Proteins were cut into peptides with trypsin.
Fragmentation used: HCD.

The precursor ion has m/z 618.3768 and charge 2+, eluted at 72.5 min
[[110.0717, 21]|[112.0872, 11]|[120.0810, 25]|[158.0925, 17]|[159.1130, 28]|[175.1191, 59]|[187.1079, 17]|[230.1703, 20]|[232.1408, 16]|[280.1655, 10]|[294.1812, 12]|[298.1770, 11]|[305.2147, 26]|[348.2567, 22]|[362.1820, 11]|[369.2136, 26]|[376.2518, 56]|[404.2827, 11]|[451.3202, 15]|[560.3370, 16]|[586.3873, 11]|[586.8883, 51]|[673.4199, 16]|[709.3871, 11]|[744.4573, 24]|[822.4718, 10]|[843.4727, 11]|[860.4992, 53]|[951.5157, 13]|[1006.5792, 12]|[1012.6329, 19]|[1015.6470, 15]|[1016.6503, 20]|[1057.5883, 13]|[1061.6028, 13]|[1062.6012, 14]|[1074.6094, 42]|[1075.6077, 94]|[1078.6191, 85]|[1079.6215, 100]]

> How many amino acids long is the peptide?
9 residues long.

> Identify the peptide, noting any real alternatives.
[TMTpro]-APSIALGFR (near certain)

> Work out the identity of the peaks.
175.12 (y1), 860.50 (y8), 376.25 (b1), 560.34 (b3), 673.42 (b4), 744.46 (b5), 158.09 (y1-NH3), 362.18 (y3-NH3), 843.47 (y8-NH3), 348.26 (a1), 280.17 (int PSI-H2O), 298.18 (int PSI), 369.21 (int PSIA), 112.09 (imm R-NH3), 120.08 (imm F), 305.21 (whole tag)